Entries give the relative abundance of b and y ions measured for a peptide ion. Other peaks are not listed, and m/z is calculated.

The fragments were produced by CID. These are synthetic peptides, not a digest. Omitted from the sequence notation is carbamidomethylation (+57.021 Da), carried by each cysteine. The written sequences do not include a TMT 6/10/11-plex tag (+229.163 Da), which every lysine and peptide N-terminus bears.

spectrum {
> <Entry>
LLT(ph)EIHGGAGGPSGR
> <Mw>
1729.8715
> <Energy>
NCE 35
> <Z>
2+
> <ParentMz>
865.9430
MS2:
301.156|500 y7^2; 319.172|200 y3;
329.667|800 y8^2; 343.254|3101 b1;
358.178|400 y9^2; 416.225|1000 y4;
426.707|300 y10^2; 456.338|2800 b2;
473.247|1801 y5; 483.249|200 y11^2;
530.268|2600 y6; 537.283|400 b7^2;
547.771|500 y12^2; 565.794|400 b8^2;
601.305|1600 y7; 629.823|700 b10^2;
637.352|800 b3; 638.278|500 y13^2;
658.327|2900 y8; 694.820|600 y14^2;
706.860|700 b12^2; 715.348|5898 y9;
750.376|800 b13^2; 766.395|2200 b4;
778.887|1500 b14^2; 852.407|5400 y10;
879.479|2200 b5; 965.491|4800 y11;
1016.538|2300 b6; 1073.559|2100 b7;
1094.534|10000 y12; 1130.581|900 b8;
1201.618|1300 b9; 1258.639|1500 b10;
1275.548|1000 y13; 1315.661|500 b11;
1388.632|600 y14; 1412.714|300 b12;
1499.746|200 b13; 1556.767|1200 b14
}

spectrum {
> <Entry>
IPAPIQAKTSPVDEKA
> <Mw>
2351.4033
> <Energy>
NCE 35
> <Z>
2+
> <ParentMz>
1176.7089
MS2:
343.254|200 b1; 447.313|300 y2;
511.344|300 b3; 576.355|1200 y3;
691.382|200 y4; 716.924|100 y9^2;
721.481|200 b5; 752.443|100 y10^2;
816.472|300 y11^2; 831.521|200 b12^2;
849.540|300 b6; 887.504|700 y6;
889.035|800 b13^2; 920.577|200 b7;
921.540|1100 y13^2; 953.556|200 b14^2;
957.059|200 y14^2; 974.536|700 y7;
1005.585|10000 y15^2; 1075.583|600 y8;
1132.185|800 b15^2; 1277.835|300 b8;
1378.882|200 b9; 1432.841|400 y9;
1465.914|300 b10; 1503.878|500 y10;
1631.937|200 y11; 1662.035|100 b12;
1777.062|900 b13; 1842.074|600 y13;
1906.105|200 b14
}

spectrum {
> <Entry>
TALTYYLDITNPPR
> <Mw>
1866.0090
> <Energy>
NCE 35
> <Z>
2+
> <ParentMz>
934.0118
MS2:
331.218|900 b1; 369.224|1000 y3;
402.255|1899 b2; 483.267|300 y4;
515.339|2200 b3; 584.315|600 y5;
616.387|1899 b4; 697.399|10000 y6;
733.388|200 y12^2; 779.450|1801 b5;
812.426|1300 y7; 942.513|1300 b6;
1055.597|1100 b7; 1088.573|2200 y9;
1170.624|7202 b8; 1251.637|2400 y10;
1283.708|800 b9; 1352.684|2900 y11;
1384.756|500 b10; 1465.769|1000 y12;
1498.799|1100 b11; 1536.806|1200 y13;
1692.905|200 b13
}

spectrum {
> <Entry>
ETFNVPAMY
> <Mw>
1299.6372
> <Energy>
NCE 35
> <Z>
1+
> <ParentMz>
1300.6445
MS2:
460.260|400 b2; 481.212|100 y4;
607.329|800 b3; 721.372|6299 b4;
820.440|10000 b5; 917.493|300 b6;
988.530|1500 b7; 1119.571|2900 b8
}

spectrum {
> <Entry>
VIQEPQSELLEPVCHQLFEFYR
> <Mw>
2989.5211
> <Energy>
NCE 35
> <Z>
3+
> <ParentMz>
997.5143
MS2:
329.239|400 b1; 338.182|200 y2;
442.323|1100 b2; 485.251|800 y3;
570.381|2100 b3; 614.293|800 y4;
650.301|1000 y9^2; 699.424|6099 b4;
699.835|1400 y10^2; 748.361|3601 y11^2;
761.362|1300 y5; 796.477|300 b5;
812.882|400 y12^2; 869.424|700 y13^2;
874.446|1300 y6; 924.535|1899 b6;
925.967|1400 y14^2; 1002.504|700 y7;
1011.567|600 b7; 1034.004|100 y16^2;
1059.049|600 b16^2; 1115.591|1100 b17^2;
1139.563|1300 y8; 1140.610|2600 b8;
1146.560|1300 y18^2; 1189.125|800 b18^2;
1211.081|200 y19^2; 1253.694|2800 b9;
1275.110|200 y20^2; 1299.594|1100 y9;
1327.180|700 b20^2; 1331.652|900 y21^2;
1366.778|1100 b10; 1398.662|400 y10;
1408.712|700 b21^2; 1495.821|10000 b11;
1624.758|1500 y12; 1691.942|200 b13;
1737.842|500 y13; 1850.926|100 y14;
1851.972|100 b14
}

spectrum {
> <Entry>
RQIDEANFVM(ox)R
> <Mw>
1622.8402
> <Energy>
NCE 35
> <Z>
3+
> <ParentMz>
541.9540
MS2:
371.724|10000 b4^2; 436.245|833 b5^2;
528.785|833 b7^2; 602.320|1666 b8^2;
651.854|1666 b9^2; 725.372|1666 b10^2;
882.414|1666 y7
}

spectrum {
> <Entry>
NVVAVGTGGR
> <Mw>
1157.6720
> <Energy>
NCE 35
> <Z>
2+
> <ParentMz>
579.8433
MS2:
175.119|500 y1; 232.140|100 y2;
273.653|400 y6^2; 289.162|300 y3;
344.213|6299 b1; 390.210|600 y4;
443.282|6602 b2; 447.231|3000 y5;
542.350|6802 b3; 546.299|2000 y6;
613.387|8301 b4; 617.337|5400 y7;
712.456|7402 b5; 716.405|10000 y8;
769.477|2500 b6; 815.473|5298 y9;
870.525|1899 b7; 927.546|800 b8;
984.568|2000 b9
}

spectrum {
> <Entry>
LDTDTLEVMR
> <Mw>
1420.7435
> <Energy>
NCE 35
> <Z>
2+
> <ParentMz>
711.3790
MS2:
306.159|200 y2; 343.254|1500 b1;
405.228|2700 y3; 458.281|5898 b2;
534.270|400 y4; 559.329|500 b3;
647.354|800 y5; 674.356|10000 b4;
748.402|8799 y6; 775.404|1300 b5;
863.429|600 y7; 888.488|1000 b6;
964.477|5601 y8; 1017.530|4900 b7;
1079.504|2600 y9; 1116.599|2300 b8;
1247.639|1400 b9
}

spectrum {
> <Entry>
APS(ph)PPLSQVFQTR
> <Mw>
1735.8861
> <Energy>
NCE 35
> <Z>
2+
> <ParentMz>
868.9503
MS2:
301.207|1500 b1; 489.772|200 y8^2;
551.294|200 y4; 565.258|400 b3;
586.825|200 y10^2; 650.362|200 y5;
670.324|200 y11^2; 718.850|400 y12^2;
759.364|100 b5; 778.421|200 y6;
1075.589|100 y9; 1172.642|10000 y10;
1186.607|200 b9; 1339.641|800 y11;
1436.693|1100 y12
}